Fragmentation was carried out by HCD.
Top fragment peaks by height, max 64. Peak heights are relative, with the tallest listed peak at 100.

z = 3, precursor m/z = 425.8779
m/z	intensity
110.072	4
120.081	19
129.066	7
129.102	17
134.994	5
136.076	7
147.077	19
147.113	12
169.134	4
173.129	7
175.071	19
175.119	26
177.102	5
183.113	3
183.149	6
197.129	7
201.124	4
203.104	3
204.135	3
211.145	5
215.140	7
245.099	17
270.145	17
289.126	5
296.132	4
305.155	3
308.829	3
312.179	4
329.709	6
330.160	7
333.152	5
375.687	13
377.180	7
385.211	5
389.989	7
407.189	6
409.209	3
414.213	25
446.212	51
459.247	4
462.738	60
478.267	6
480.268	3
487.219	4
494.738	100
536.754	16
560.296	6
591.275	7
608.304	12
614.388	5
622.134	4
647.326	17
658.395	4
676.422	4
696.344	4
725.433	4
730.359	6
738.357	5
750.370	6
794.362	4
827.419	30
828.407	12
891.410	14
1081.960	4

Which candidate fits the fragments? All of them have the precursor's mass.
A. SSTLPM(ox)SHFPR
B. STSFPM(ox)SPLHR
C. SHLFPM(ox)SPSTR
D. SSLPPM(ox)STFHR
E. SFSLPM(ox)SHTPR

Option D: SSLPPM(ox)STFHR. Matched b and y ions per candidate: 2 for A, 2 for B, 1 for C, 11 for D and 1 for E.

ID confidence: near certain, 99%
Peak annotations: y1 (175.119), y2 (312.179), y3 (459.247), y4 (560.296), y5 (647.326), y6 (794.362), y7 (891.410), y7^2 (446.212), y8^2 (494.738), y8^3 (330.160), b2 (175.071), b4 (385.211), y7-CH4SO (827.419), y7-CH4SO^2 (414.213), y8-CH4SO^2 (462.738), b3-H2O (270.145), a2 (147.077), int(SL-CO) (173.129), int(SL-H2O) (183.113), int(LP-CO) (183.149), int(SL) (201.124), int(LP) (211.145), imm(H) (110.072), imm(F) (120.081)